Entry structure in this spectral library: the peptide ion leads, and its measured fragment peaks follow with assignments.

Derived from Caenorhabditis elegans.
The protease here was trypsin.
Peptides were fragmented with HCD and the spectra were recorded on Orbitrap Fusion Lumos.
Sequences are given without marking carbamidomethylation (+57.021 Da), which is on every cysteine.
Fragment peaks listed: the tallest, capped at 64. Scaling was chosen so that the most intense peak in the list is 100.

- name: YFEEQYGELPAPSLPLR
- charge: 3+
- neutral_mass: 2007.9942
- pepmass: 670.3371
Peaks
m=1406.525 h=5
m=1046.424 h=18 = b8
m=1028.403 h=6 = b8-H2O
m=1018.424 h=5 = a8
m=917.379 h=5 = b7
m=850.523 h=100 = y8
m=754.419 h=4
m=753.464 h=13 = y7
m=697.293 h=10 = b5
m=682.431 h=90 = y6
m=653.369 h=7
m=652.261 h=5
m=590.327 h=5
m=590.139 h=8
m=585.375 h=13 = y5
m=569.234 h=6 = b4
m=498.342 h=8 = y4
m=457.287 h=4
m=440.186 h=6 = b3
m=425.763 h=11 = y8++
m=389.185 h=13
m=385.260 h=13 = y3
m=368.231 h=7 = y3-NH3
m=361.026 h=5
m=341.718 h=40 = y6++
m=311.141 h=5 = b2
m=283.145 h=8 = a2
m=280.168 h=6
m=277.119 h=5 = int. FE
m=243.109 h=4
m=215.141 h=4
m=213.088 h=4
m=211.146 h=4 = int. LP
m=197.129 h=4
m=187.071 h=6 = int. GE
m=178.242 h=4
m=175.120 h=11 = y1
m=169.097 h=12 = int. PA
m=162.476 h=4
m=148.079 h=5
m=148.067 h=11
m=147.113 h=5
m=141.102 h=10 = int. PA-CO
m=136.076 h=13 = imm(Y)
m=129.102 h=6
m=123.497 h=3
m=120.303 h=3
m=120.081 h=10 = imm(F)
m=110.072 h=3
How sure: 99%

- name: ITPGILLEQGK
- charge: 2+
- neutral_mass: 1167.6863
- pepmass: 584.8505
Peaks
m=1055.615 h=2 = y10
m=954.565 h=59 = y9
m=937.542 h=1 = y9-NH3
m=936.555 h=1 = y9-H2O
m=857.701 h=1
m=857.512 h=37 = y8
m=826.469 h=3
m=808.456 h=1
m=800.489 h=13 = y7
m=751.437 h=5
m=687.406 h=44 = y6
m=670.384 h=2 = y6-NH3
m=640.403 h=1
m=623.380 h=6 = int. PGILLE
m=574.321 h=26 = y5
m=528.309 h=4 = y10++
m=510.290 h=1
m=494.335 h=5 = int. PGILL
m=492.281 h=2
m=484.280 h=1 = int. LLEQ
m=477.868 h=2
m=477.786 h=100 = y9++
m=469.277 h=2 = y9-NH3++
m=468.780 h=2 = y9-H2O++
m=466.340 h=3
m=461.236 h=15 = y4
m=444.212 h=2 = y4-NH3
m=443.226 h=4 = y4-H2O
m=426.195 h=1
m=395.951 h=1
m=381.250 h=12 = int. PGIL
m=369.216 h=1 = b4
m=353.255 h=7
m=332.193 h=8 = y3
m=315.167 h=3 = y3-NH3
m=314.181 h=2 = y3-H2O
m=284.197 h=2 = a3
m=268.166 h=20 = int. PGI
m=240.170 h=5
m=215.139 h=17 = b2
m=215.119 h=1
m=204.134 h=4 = y2
m=199.180 h=1
m=187.144 h=24 = a2
m=187.126 h=1
m=178.244 h=2
m=169.134 h=1
m=155.081 h=16 = int. PG
m=152.107 h=1
m=147.112 h=1 = y1
m=142.122 h=5
How sure: 99%